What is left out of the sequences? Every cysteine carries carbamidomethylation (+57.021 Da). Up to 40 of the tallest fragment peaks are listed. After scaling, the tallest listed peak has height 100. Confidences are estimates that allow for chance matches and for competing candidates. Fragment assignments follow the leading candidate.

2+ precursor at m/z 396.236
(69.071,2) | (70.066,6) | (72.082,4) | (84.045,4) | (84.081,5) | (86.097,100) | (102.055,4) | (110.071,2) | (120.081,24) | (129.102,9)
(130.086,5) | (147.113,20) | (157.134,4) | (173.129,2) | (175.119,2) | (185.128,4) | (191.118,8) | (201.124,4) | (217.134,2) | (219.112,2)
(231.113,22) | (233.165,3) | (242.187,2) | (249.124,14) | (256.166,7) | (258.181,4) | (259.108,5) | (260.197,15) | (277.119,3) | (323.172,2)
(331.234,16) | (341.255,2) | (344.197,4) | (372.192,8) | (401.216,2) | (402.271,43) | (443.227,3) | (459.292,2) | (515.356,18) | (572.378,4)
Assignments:
147.113 → y1
260.197 → y2
331.234 → y3
402.271 → y4
515.356 → y5
258.181 → y5++
277.119 → b2
129.102 → y1-H2O
130.086 → y1-NH3
242.187 → y2-H2O
259.108 → b2-H2O
372.192 → b3-H2O
443.227 → b4-H2O
102.055 → a1
249.124 → a2
157.134 → int. IA-CO
185.128 → int. IA
256.166 → int. IAA
84.045 → imm E-H2O
84.081 → imm K-NH3
86.097 → imm L/I
120.081 → imm F
Top hit: EFIAALK
Est. probability: 98%
Modified residues: none; Elemental formula: C38H62N8O10; Bonds covered: 5 of 6; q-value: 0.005; Order not shown by the fragments: E1-F2

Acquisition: The biological source of the sample is Methylocystis hydrogenophila. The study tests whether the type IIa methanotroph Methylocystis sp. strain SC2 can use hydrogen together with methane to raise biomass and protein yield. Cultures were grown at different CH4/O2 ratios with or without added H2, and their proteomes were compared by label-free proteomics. Conditions of this sample: strain: SC2; material: cells. Enzymatic digestion was performed using trypsin. Run on Q Exactive.